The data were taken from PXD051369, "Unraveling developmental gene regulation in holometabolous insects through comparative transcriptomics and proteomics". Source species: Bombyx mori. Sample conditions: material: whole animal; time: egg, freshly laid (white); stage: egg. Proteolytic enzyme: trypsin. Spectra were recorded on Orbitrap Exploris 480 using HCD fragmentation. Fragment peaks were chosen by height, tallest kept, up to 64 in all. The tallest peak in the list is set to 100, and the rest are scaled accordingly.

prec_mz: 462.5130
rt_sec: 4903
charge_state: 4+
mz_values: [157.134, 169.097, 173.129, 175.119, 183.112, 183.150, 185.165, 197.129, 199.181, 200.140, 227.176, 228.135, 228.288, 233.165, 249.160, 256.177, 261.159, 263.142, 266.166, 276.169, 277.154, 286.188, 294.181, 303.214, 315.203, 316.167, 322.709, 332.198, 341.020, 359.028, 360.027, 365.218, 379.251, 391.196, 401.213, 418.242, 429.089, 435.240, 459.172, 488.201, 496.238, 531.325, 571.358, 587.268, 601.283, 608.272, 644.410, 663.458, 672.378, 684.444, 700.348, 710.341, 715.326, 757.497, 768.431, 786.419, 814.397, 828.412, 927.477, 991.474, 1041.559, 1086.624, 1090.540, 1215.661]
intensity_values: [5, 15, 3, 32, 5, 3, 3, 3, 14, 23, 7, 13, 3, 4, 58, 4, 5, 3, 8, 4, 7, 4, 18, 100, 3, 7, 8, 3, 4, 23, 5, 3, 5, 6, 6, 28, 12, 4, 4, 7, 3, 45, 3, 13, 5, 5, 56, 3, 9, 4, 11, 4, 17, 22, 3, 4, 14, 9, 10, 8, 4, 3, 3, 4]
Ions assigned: 175.12 [y1], 199.18 [int LL-CO], 200.14 [int IN-CO], 227.18 [int LL], 228.14 [int IN], 249.16 [a2], 266.17 [y4++], 277.15 [b2], 286.19 [y7+++], 303.21 [y2], 322.71 [y5++], 379.25 [y6++], 391.20 [b3], 401.21 [y3-NH3], 418.24 [y3], 459.17 [int EDDV], 488.20 [int KEDD], 496.24 [b8++], 531.33 [y4], 644.41 [y5], 672.38 [y11++], 757.50 [y6], 991.47 [b8], 1086.62 [y9], 1090.54 [b9], 1215.66 [y10]
Possible sequences:
  YINIKEDDVLLIDKR, high
PTMs: none
Precursor mass error: +1.6 ppm
Intensity explained: 65%
Cleavages seen: 12 of 14